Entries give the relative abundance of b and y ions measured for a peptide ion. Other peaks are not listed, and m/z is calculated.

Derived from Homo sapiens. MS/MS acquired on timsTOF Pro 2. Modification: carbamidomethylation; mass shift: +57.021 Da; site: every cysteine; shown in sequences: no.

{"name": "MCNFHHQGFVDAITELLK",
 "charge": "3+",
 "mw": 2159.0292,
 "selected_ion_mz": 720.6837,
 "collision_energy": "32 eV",
 "masses": [292.078,373.281,478.187,502.324,506.697,580.232,603.371,629.766,687.279,690.249,722.798,735.901,934.986,950.927,1001.588,1015.002,1205.678],
 "heights": [928,364,576,364,999,153,411,447,681,141,799,118,540,646,129,482,259],
 "annotation": ["b2+","y3+","b7++","y4+","b8++","b9++","y5+","b10++","b11++","b5+","b12++","y13++","y16++","b16++","y9+","y17++","y11+"]}

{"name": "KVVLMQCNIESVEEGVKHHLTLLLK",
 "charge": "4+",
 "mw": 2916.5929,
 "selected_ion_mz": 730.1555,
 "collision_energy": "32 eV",
 "masses": [260.197,327.239,350.215,419.281,430.230,440.323,486.365,487.252,487.811,543.794,551.858,571.364,587.413,608.315,629.903,651.831,694.425,699.422,700.497,758.946,765.886,808.480,837.556,851.996,859.453,916.517,973.060,973.496,974.615,1030.081,1086.580,1102.709,1110.096,1166.101,1174.126,1215.622,1216.625,1258.799,1302.654],
 "heights": [308,489,574,213,924,563,489,776,298,691,106,999,457,648,839,733,149,234,563,680,266,510,330,478,468,872,850,946,117,755,553,670,500,361,755,223,340,468,106],
 "annotation": ["y2+","b3+","b6++","y7++","b7++","b4+","y4+","b8++","y8++","b9++","y9++","b5+","y5+","b10++","y11++","b11++","y12++","b6+","y6+","y13++","b13++","y14++","y7+","y15++","b7+","y16++","y17++","b8+","y8+","y18++","b9+","y9+","y19++","b20++","y20++","b10+","b21++","y11+","b11+"]}

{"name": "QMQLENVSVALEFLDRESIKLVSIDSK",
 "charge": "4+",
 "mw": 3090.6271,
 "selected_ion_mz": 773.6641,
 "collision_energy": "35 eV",
 "masses": [234.145,260.106,349.172,445.271,545.329,549.288,761.440,801.957,843.403,875.491,930.435,940.012,996.554,1032.073,1081.607,1125.123,1174.657,1231.679,1296.200,1352.742],
 "heights": [248,781,75,661,173,270,270,218,481,225,90,210,443,999,346,158,203,293,83,150],
 "annotation": ["y2+","b2+","y3+","y8++","y10++","y5+","y7+","y14++","b7+","y15++","b8+","y16++","y17++","y18++","y19++","y20++","y21++","y22++","y23++","y24++"]}

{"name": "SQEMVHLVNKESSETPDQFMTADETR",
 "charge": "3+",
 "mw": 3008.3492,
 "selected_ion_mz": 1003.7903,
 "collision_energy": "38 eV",
 "masses": [476.181,575.249,583.803,591.273,655.788,692.321,799.878,823.361,825.392,850.401,898.928,924.461,970.430,986.434,1038.504,1094.005,1098.488,1159.525,1210.049,1218.061,1310.568,1367.602,1411.616,1418.126,1627.690],
 "heights": [230,519,634,442,461,615,999,557,211,768,692,480,192,423,999,711,461,461,960,442,826,826,211,749,615],
 "annotation": ["b4+","b5+","b10++","y5+","y11++","y6+","b14++","y7+","b7+","b15++","b16++","b8+","y8+","y17++","b9+","b19++","y9+","b20++","b21++","y21++","y11+","b24++","y12+","b25++","y14+"]}

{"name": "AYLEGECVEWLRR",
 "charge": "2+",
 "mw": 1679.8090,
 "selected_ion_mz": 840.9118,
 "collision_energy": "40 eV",
 "masses": [348.192,477.234,534.256,630.383,663.298,759.426,823.329,1051.440,1333.632,1506.705],
 "heights": [718,169,633,703,352,549,141,999,141,141],
 "annotation": ["b3+","b4+","b5+","y4+","b6+","y5+","b7+","b9+","y10+","b12+"]}

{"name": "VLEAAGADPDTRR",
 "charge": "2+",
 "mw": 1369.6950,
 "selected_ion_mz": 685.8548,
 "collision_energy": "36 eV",
 "masses": [342.202,413.239,432.268,541.298,644.347,727.362],
 "heights": [808,425,808,999,213,808],
 "annotation": ["b3+","b4+","y3+","b6+","y5+","b8+"]}

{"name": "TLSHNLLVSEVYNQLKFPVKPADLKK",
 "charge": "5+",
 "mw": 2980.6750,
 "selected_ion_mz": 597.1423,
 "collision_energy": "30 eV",
 "masses": [553.273,666.357,671.409,692.440,779.441,878.509,895.022,944.556,1102.128,1270.788],
 "heights": [396,379,689,999,500,379,723,844,637,379],
 "annotation": ["b5+","b6+","y6+","y12++","b7+","b8+","y15++","y16++","y19++","y11+"]}

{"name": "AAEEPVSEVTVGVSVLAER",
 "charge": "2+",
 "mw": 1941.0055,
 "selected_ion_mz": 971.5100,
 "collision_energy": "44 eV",
 "masses": [304.162,375.199,488.283,498.219,587.351,597.288,674.383,684.320,773.452,813.362,830.473,912.431,929.541,1013.479,1030.589,1129.658,1258.700,1345.732,1444.801,1541.853],
 "heights": [420,565,333,463,304,796,739,999,145,869,753,145,478,449,478,449,579,145,319,362],
 "annotation": ["y2+","y3+","y4+","b5+","y5+","b6+","y6+","b7+","y7+","b8+","y8+","b9+","y9+","b10+","y10+","y11+","y12+","y13+","y14+","y15+"]}

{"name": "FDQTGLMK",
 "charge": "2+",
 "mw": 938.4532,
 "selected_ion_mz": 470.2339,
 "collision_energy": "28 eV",
 "masses": [263.103,278.153,549.307,677.365,792.392],
 "heights": [852,917,393,590,999],
 "annotation": ["b2+","y2+","y5+","y6+","y7+"]}

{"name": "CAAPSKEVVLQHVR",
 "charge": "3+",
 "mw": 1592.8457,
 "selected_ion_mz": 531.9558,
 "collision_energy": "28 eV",
 "masses": [411.246,422.205,490.288,597.851,646.378,652.389,681.896,751.457,843.403,850.526,1107.663,1194.695],
 "heights": [792,299,999,344,333,620,299,609,115,241,310,632],
 "annotation": ["y3+","b8++","y8++","y10++","y11++","y5+","y12++","y6+","b8+","y7+","y9+","y10+"]}

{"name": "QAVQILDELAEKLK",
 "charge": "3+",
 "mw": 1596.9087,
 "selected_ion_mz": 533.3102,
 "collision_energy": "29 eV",
 "masses": [299.171,388.292,427.230,473.266,517.334,529.808,540.314,588.372,701.456,735.432,830.498,945.525,1058.609,1171.693],
 "heights": [526,126,242,484,799,368,999,347,536,273,105,305,126,105],
 "annotation": ["b3+","y3+","b4+","y8++","y4+","y9++","b5+","y5+","y6+","y13++","y7+","y8+","y9+","y10+"]}

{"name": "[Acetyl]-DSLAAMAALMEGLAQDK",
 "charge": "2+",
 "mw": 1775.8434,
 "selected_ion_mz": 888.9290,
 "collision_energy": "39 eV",
 "masses": [390.198,461.235,574.320,891.424,1203.538,1277.623,1316.622],
 "heights": [612,919,999,354,693,516,370],
 "annotation": ["y3+","y4+","y5+","y8+","b12+","y12+","b13+"]}

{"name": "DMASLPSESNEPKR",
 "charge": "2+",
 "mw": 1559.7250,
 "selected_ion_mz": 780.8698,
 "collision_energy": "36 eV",
 "masses": [400.267,405.144,518.228,730.384,831.355,946.459,1043.512,1161.473,1243.628],
 "heights": [279,488,465,720,116,999,128,302,256],
 "annotation": ["y3+","b4+","b5+","y6+","b8+","y8+","y9+","b11+","y11+"]}